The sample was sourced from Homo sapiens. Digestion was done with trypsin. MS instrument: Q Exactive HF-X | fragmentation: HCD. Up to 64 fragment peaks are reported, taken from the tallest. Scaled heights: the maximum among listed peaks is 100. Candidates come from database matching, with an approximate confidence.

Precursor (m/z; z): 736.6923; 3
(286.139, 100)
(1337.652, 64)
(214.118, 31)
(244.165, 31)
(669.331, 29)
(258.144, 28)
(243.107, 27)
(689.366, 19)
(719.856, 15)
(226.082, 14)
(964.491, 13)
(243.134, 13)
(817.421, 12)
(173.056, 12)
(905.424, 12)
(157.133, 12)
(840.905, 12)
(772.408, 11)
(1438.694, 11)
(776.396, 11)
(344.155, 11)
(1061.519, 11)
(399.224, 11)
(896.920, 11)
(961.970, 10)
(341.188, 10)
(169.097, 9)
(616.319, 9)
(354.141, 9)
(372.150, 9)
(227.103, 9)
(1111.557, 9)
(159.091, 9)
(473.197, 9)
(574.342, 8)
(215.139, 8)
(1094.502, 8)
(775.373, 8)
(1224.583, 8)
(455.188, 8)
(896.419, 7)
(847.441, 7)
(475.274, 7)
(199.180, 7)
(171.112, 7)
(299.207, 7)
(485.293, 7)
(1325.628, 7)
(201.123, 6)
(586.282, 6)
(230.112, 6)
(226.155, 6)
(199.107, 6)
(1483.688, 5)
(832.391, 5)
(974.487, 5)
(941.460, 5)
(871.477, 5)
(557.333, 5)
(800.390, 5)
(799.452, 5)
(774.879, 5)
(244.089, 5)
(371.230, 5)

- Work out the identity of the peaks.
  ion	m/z
internal GL	171.112
b2	173.056
internal TP	199.107
internal LE-CO	215.139
y2-H2O	226.155
internal PE	227.103
internal QT	230.112
internal NQ	243.107
internal LE	243.134
y2	244.165
a3	258.144
b3	286.139
internal NQT	344.155
internal ENQ-H2O	354.141
a4	371.230
internal ENQ	372.150
b4	399.224
internal ENQT	473.197
y4	475.274
y5	574.342
y11++	669.331
y6	689.366
y12++	719.856
y13-H2O++	774.879
y13-NH3++	775.373
y7-NH3	800.390
y7	817.421
y14-NH3++	832.391
y14++	840.905
y15-H2O++	896.419
y15-NH3++	896.920
y15++	905.424
y16++	961.970
y8	964.491
y9	1111.557
y11	1337.652
y12	1438.694

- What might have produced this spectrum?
  DGLLENQTPEFFQDVCKPK 99%

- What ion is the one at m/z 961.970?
  Peak at m/z 961.970, assigned y16++: the last 16 residues (LENQTPEFFQDVCKPK), charge 2+.

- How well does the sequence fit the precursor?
  The m/z should be 736.6929 in theory, so the error is -0.8 ppm.